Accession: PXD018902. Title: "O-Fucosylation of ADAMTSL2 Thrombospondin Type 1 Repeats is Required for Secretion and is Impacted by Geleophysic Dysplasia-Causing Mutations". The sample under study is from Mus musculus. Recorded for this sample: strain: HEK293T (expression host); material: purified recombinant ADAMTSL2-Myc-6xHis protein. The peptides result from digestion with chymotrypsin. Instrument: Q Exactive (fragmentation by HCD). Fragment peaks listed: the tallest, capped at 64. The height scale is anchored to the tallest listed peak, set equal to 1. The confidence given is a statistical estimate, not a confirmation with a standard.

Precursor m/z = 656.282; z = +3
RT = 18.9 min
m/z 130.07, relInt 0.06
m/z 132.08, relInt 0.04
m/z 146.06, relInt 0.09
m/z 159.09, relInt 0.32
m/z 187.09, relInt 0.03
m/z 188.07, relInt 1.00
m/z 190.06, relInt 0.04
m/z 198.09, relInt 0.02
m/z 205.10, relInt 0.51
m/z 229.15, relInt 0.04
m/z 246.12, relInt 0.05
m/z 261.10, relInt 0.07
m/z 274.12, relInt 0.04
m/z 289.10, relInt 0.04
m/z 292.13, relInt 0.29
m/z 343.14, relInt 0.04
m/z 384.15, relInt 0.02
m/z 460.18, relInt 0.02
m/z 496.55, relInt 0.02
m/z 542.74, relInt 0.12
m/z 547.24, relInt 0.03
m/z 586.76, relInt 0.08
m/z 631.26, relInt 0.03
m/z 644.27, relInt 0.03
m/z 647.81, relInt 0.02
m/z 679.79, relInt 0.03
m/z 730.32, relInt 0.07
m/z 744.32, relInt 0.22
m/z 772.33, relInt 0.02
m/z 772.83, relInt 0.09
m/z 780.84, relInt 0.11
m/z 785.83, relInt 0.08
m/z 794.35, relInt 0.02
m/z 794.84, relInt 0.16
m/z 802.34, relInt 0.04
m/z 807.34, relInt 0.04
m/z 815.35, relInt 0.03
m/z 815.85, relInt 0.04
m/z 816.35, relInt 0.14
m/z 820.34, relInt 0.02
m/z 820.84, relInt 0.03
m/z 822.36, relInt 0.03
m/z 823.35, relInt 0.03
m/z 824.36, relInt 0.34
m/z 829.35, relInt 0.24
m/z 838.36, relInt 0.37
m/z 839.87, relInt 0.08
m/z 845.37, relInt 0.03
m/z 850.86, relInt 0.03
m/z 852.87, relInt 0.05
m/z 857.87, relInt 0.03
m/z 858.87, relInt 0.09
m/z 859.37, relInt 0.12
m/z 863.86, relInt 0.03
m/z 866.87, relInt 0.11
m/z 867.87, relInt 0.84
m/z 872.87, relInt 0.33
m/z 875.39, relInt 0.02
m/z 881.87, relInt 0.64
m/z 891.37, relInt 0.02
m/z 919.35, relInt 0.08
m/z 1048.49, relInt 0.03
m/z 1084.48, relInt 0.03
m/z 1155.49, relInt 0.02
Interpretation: [Carbamidomethyl]-C[Carbamidomethyl]AGREC[Carbamidomethyl]QPRWETSSW - fairly high
Monoisotopic mass: 1965.8210 Da
Share of listed intensity explained: 49%
Cleavages seen: 10 of 14
From protein: ADAMTS-like protein 2 (Adamtsl2, Q7TSK7)
Interpreted peaks: imm(W) 159.09, y1-H2O 187.09, a1 190.06, y1 205.10, a2 261.10, y2-H2O 274.12, b2 289.10, y2 292.13, b7++ 460.18, b9++ 586.76, b5 631.26, b10++ 679.79, b11++ 744.32, b12-H2O++ 785.83, b12++ 794.84, b13-H2O++ 829.35, b13++ 838.36, y13++ 839.87, b14-H2O++ 872.87, y14++ 875.39, b14++ 881.87, b7 919.35, y8 1048.49, b9-NH3 1155.49